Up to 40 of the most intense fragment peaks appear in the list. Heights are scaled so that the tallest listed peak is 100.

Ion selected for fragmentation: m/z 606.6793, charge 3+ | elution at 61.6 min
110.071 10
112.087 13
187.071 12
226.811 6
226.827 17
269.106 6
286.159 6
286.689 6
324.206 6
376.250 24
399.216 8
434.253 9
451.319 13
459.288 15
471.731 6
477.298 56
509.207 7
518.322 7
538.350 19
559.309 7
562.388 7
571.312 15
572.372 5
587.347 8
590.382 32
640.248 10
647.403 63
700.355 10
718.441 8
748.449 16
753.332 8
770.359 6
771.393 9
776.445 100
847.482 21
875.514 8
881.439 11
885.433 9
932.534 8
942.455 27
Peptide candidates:
1. (+304.21)-NVSIEVGNYSK(+304.21) (90%)
Mods: a TMTpro tag on the N-terminus and a TMTpro tag on K11
Molecular formula: C68[13C]14H134N16[15N]4O25
Calculated mass: 1817.0180 Da
Precursor error: -1.1 ppm
Backbone bonds with an ion: 5 of 10
From protein: Uncharacterized protein (Bd1183, Q6MNQ7)
Position in protein: 273-283
Taxon: Bdellovibrio bacteriovorus
Fragment matches:
y1	451.319
b2	518.322
y2	538.350
b3-H2O	587.347
b4	718.441
b5	847.482

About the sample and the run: The sample was taken from Bdellovibrio bacteriovorus HD100. The sample: strain: HD100 and K-12 MG1655; material: cell pellet; genotype: wild type; medium: Ca/HEPES buffer. Proteins were digested with trypsin. Mass spectrometer: Orbitrap Fusion Lumos.